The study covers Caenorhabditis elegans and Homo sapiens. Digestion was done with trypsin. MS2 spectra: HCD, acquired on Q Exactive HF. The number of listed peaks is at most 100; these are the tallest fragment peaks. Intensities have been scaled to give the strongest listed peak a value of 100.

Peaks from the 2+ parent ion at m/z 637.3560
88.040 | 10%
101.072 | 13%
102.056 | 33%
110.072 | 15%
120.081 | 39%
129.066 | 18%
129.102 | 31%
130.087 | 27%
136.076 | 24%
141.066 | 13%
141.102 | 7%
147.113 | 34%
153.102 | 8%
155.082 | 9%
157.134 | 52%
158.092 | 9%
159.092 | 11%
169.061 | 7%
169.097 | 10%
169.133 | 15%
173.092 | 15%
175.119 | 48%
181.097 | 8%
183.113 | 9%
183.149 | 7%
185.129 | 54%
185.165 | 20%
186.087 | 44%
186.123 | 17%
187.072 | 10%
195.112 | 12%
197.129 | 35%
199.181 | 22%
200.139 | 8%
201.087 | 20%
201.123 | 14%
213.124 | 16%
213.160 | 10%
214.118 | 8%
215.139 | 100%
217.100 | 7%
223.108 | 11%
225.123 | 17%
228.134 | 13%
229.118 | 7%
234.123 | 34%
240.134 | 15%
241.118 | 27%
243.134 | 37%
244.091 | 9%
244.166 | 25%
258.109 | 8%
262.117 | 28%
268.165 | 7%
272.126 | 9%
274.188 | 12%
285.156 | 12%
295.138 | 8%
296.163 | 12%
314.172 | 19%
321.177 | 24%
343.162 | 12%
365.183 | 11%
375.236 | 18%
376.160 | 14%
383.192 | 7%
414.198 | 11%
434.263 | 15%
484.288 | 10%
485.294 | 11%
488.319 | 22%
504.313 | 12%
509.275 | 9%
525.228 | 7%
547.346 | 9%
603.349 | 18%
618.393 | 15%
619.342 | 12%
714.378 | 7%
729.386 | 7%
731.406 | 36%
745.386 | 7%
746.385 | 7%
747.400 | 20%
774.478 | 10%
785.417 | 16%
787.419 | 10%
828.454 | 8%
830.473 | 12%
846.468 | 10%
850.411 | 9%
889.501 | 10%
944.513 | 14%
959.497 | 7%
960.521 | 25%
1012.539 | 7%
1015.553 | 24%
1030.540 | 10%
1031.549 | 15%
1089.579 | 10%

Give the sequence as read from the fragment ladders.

The uncharged mass of the precursor at m/z 637.3560 (2+) is 1272.697 Da.

From the C-terminus, the y series, with water plus one proton (19.018) as its origin:
y1 147.113: +128.095 = K
y3 321.177: +174.064 = a gap consistent with S + S
y4 434.263: +113.086 = L/I
y5 547.346: +113.083 = L/I
y 774.478: +227.132 = a gap that could be A + R, or L/I + N, or Q + V
y 889.501: +115.023 = D
y 1089.579: +200.078 = a gap that could be A + E
From the last y ion to the intact peptide (MH+): 184.13 = a gap that could be A + L/I

Reading from the N-terminal end, the b series starts at a proton (1.007):
b2 185.129: +184.122 = a gap that could be A + L/I
b3 314.172: +129.043 = E

Given the precursor mass, the b ion at 314.172 and the y ion at 889.501 break bonds that are 71.04 apart: A

Partial sequence: [gap 184.122]EAD[gap 227.132]LL[gap 174.064]K. L is written for L/I.

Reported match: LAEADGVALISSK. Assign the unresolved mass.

Gap 184.122 -> LA (184.121)
Gap 227.132 -> GVA (227.127)
Gap 174.064 -> SS (174.064)
The whole peptide comes to 1272.693 Da, against 1272.697 measured.

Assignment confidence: 99%
Fragment ions: 147.113 is y1 +K; 321.177 is y3 +SS; 434.263 is y4 +I; 547.346 is y5 +L; 774.478 is y8 +GVA; 889.501 is y9 +D; 1089.579 is y11 +EA; 185.129 is b2 +LA; 314.172 is b3 +E; 129.102 is y1-H2O; 130.087 is y1-NH3; 296.163 is b3-H2O; 157.134 is a2; 88.040 is imm D; 102.056 is imm E